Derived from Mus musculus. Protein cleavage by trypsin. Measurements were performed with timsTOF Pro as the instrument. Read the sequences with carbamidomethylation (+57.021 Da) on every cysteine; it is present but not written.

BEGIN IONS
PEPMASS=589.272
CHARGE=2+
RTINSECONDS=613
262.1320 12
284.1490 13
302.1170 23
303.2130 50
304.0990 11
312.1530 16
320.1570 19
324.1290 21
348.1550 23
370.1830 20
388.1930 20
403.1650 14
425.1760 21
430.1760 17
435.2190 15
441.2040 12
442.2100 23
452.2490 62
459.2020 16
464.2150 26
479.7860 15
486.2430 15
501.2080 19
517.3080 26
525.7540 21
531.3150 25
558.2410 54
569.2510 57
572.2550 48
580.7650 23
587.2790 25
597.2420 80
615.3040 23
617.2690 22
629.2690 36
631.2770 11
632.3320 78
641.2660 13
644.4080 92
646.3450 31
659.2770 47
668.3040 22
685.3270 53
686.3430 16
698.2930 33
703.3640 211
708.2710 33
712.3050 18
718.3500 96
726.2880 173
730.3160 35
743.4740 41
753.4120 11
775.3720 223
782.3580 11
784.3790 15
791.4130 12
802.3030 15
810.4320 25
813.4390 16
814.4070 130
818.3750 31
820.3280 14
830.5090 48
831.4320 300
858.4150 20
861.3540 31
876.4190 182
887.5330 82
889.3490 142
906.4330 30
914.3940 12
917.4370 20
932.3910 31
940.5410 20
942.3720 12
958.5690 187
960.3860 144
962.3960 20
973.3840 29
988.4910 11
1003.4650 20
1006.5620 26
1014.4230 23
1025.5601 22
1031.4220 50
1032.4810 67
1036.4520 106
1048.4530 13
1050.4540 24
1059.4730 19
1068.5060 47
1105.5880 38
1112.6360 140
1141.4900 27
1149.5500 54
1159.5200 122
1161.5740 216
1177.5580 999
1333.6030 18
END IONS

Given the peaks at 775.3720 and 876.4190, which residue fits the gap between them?
A gap of 101.0470 fits threonine (T), residue mass 101.0477.

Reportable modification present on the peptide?
Yes. Present: formylation on the N-terminus.

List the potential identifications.
(fo)-LCTGHEYAAK
Confidence: good
Other contenders: none close

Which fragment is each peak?
452.25: y4
718.35: y6 +HE
775.37: y7 +G
388.19: y7^2+
876.42: y8 +T
1036.45: y9 +C
302.12: b2 +(fo)-LC
403.17: b3 +T
597.24: b5 +GH
726.29: b6 +E
889.35: b7 +Y
960.39: b8 +A
1031.42: b9 +A
435.22: y4-17
858.42: y8-18
708.27: b6-18
942.37: b8-18
569.25: a5
698.29: a6
861.35: a7
932.39: a8
324.13: int GHE
425.18: int TGHE
501.21: int HEYA

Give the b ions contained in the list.
b2, b3, b5, b6, b7, b8 and b9.